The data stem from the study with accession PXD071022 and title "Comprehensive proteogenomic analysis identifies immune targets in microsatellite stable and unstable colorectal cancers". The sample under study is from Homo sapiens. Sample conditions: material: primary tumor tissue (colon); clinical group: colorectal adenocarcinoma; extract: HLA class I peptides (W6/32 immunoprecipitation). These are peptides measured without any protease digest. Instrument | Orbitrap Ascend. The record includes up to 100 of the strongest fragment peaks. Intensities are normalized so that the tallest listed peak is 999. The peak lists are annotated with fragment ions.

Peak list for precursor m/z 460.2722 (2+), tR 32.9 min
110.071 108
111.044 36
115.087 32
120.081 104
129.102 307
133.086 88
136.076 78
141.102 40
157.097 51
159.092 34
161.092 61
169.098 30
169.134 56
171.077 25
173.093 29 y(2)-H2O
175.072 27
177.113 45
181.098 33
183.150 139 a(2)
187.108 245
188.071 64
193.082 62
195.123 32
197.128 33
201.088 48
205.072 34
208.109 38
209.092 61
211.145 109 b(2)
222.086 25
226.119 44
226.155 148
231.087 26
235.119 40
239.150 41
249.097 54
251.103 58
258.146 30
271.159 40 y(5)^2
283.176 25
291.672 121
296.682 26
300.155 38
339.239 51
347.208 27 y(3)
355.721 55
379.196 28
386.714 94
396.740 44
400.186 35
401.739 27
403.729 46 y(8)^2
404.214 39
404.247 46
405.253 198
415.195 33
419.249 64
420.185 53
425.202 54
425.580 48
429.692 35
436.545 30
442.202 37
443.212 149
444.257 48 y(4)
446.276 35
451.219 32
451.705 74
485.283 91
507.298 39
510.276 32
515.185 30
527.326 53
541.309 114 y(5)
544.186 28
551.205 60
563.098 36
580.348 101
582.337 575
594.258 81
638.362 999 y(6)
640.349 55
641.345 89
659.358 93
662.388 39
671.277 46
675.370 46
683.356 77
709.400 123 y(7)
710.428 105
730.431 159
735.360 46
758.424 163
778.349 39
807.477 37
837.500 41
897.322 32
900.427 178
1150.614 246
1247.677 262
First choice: LPAPPPRTA
Reliability: secure
Other possibilities: n/a
PTMs: none
Chemical formula: C42H70N12O11
Theoretical neutral mass: 918.5287 Da
Matched intensity: 20%
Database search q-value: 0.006
Protein match: Elongin BC and Polycomb repressive complex 2-associated protein (EPOP, A6NHQ4)
Residues: 290-298
Protein's organism: Homo sapiens
Precursor neutral mass: 918.530 Da